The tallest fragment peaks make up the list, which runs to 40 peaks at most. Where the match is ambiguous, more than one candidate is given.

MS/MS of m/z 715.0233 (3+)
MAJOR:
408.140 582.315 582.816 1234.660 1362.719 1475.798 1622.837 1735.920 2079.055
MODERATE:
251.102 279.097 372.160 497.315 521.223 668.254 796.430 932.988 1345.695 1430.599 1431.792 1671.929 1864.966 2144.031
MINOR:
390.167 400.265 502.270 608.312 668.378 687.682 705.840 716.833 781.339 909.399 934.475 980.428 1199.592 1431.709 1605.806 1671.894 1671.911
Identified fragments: 400.265 = y3, 497.315 = y4, 668.378 = y6, 796.430 = y7, 582.315 = y11^2, 1234.660 = y12, 1362.719 = y13, 1475.798 = y14, 1622.837 = y15, 1735.920 = y16, 1864.966 = y17, 932.988 = y17^2, 279.097 = b2, 408.140 = b3, 521.223 = b4, 668.254 = b5, 781.339 = b6, 909.399 = b7, 980.428 = b8, 1345.695 = y13-NH3, 1605.806 = y15-NH3, 1671.929 = y16-CH4SO, 251.102 = a2, 372.160 = internal EIM(+15.99)-H2O, 390.167 = internal EIM(+15.99), 502.270 = internal IM(+15.99)LQ, 582.816 = y11^2 13C
Top candidate: DYEIM(+15.99)LQAPQAAQGNPKPR
Match probability: 0.99
Runners-up: none in contention
Precursor mass error: -2.2 ppm
Protein: Beta-hexosaminidase Amuc_2136 (Amuc_2136, B2UPR7)
Species: Akkermansia muciniphila
Observed mass: 2142.048 Da
Residues whose order the peaks leave open: D1-Y2, P9-A12, G14-N15, K17-R19

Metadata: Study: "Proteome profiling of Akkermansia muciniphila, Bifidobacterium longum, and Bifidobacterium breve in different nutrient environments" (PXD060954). The sample was sourced from Akkermansia muciniphila ATCC BAA-835. The sample: strain: ATCC BAA-835; treatment: monoculture; medium: BHI base medium; material: cell pellet; time: 24 h. Digestion: trypsin. Mass spectrometer used: timsTOF Pro.